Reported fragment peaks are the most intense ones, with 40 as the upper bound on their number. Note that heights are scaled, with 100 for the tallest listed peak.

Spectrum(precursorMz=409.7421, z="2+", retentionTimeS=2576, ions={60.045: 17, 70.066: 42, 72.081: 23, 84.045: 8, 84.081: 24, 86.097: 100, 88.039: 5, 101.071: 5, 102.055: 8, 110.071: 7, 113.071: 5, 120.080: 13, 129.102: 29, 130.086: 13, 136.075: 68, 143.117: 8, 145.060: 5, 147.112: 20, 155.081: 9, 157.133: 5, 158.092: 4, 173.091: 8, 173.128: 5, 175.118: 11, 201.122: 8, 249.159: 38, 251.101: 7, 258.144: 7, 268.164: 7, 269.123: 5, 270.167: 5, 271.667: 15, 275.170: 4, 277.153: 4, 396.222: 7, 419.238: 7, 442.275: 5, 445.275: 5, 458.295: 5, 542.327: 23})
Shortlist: {"YLPGLQK": "probable"}
Calculated mass: 817.4698 Da | Matched intensity: 72% | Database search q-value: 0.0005 | Source protein: Carboxypeptidase (ctsa, A0A671V0U9) | Taxon: Sparus aurata
Identified fragments: 70.07 = Imm-P, 84.05 = Imm-Q-NH3, 84.08 = Imm-K-NH3, 86.10 = Imm-L/I, 101.07 = Imm-Q, 129.10 = y1-H2O, 130.09 = y1-NH3, 136.08 = Imm-Y, 147.11 = y1, 155.08 = PG internal, 249.16 = a2, 258.14 = y2-NH3, 268.16 = LPG internal, 271.67 = y5^2, 275.17 = y2, 277.15 = b2, 396.22 = PGLQ internal, 445.28 = y4, 542.33 = y5

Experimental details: Species of origin: Sparus aurata. Recorded for this sample: material: skin mucus; treatment: hypoxia. The protease here was trypsin. The data come from Q Exactive.